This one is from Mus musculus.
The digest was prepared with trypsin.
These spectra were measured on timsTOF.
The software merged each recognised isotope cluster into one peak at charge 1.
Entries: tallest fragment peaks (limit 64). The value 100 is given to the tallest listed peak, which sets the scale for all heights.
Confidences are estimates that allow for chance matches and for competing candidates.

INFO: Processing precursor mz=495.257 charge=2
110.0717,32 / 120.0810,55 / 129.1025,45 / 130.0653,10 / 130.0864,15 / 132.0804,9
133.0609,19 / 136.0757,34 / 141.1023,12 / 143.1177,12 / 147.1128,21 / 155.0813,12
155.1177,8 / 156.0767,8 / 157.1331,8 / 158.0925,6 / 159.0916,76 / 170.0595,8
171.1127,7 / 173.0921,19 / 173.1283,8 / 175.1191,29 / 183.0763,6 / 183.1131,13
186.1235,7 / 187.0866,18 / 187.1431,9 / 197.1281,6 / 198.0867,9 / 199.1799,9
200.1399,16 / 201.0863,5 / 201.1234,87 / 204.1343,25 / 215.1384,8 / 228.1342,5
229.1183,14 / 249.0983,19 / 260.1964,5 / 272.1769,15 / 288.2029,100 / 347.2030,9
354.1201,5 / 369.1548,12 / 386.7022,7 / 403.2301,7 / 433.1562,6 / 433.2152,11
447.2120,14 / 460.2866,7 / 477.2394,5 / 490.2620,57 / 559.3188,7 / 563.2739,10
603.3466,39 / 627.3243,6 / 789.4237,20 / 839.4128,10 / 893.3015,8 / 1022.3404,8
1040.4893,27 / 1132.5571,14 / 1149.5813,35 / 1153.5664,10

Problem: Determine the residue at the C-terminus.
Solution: Arginine, R.

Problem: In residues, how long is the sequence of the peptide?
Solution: Its length is 8 residues.

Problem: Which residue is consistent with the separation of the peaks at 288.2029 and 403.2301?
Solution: A gap of 115.0272 fits aspartate (D), residue mass 115.0269.

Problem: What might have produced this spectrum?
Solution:
1. EAWISDIR 99%

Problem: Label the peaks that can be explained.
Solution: y1-NH3+ = 158.0925 | immonium W = 159.0916 | a2+ = 173.0921 | y1+ = 175.1191 | b2-H2O+ = 183.0763 | b2+ = 201.0863 | y2+ = 288.2029 | b3-H2O+ = 369.1548 | y6-NH3++ = 386.7022 | y3+ = 403.2301 | y4+ = 490.2620 | y5+ = 603.3466 | y6+ = 789.4237

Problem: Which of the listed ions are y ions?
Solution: y1, y2, y3, y4, y5 and y6.

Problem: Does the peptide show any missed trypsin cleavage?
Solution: None.

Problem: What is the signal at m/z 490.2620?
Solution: Ion y4+ is the peak at m/z 490.2620: the last 4 residues (SDIR), charge 1+.

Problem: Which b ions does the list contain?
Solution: b2.